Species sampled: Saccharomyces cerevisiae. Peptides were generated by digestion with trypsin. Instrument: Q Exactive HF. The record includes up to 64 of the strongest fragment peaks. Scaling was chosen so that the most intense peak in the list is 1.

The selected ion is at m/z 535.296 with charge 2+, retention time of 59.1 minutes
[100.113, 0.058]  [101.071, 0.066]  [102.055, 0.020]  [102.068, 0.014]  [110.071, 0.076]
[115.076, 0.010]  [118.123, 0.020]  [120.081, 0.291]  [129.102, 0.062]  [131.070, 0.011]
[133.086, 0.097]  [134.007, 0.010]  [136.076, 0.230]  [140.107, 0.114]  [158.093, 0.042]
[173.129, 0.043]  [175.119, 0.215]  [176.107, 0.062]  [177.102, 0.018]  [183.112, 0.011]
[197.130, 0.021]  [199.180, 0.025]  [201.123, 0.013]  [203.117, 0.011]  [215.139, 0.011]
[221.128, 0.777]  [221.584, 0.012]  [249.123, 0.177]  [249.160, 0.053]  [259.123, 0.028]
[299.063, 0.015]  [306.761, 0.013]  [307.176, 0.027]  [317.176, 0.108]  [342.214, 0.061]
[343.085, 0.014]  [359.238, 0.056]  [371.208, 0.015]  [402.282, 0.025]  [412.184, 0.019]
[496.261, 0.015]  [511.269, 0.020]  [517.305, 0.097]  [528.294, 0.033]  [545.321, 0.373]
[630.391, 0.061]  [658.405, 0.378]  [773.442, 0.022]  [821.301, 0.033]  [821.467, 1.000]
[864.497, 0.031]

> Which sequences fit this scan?
  TFYLWK[+56.0262]R [0.90]

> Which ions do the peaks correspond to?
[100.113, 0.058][?]  [101.071, 0.066][?]  [102.055, 0.020][?]  [102.068, 0.014][?]  [110.071, 0.076][?]
[115.076, 0.010][?]  [118.123, 0.020][?]  [120.081, 0.291][imm(F)]  [129.102, 0.062][?]  [131.070, 0.011][?]
[133.086, 0.097][?]  [134.007, 0.010][?]  [136.076, 0.230][imm(Y)]  [140.107, 0.114][?]  [158.093, 0.042][y1-NH3]
[173.129, 0.043][?]  [175.119, 0.215][y1]  [176.107, 0.062][?]  [177.102, 0.018][?]  [183.112, 0.011][?]
[197.130, 0.021][?]  [199.180, 0.025][?]  [201.123, 0.013][?]  [203.117, 0.011][?]  [215.139, 0.011][?]
[221.128, 0.777][a2]  [221.584, 0.012][?]  [249.123, 0.177][b2]  [249.160, 0.053][?]  [259.123, 0.028][?]
[299.063, 0.015][?]  [306.761, 0.013][?]  [307.176, 0.027][?]  [317.176, 0.108][?]  [342.214, 0.061][y2-NH3]
[343.085, 0.014][?]  [359.238, 0.056][y2]  [371.208, 0.015][int(WK[+56.0262])]  [402.282, 0.025][?]  [412.184, 0.019][b3]
[496.261, 0.015][?]  [511.269, 0.020][?]  [517.305, 0.097][?]  [528.294, 0.033][y3-NH3]  [545.321, 0.373][y3]
[630.391, 0.061][?]  [658.405, 0.378][y4]  [773.442, 0.022][?]  [821.301, 0.033][?]  [821.467, 1.000][y5]
[864.497, 0.031][?]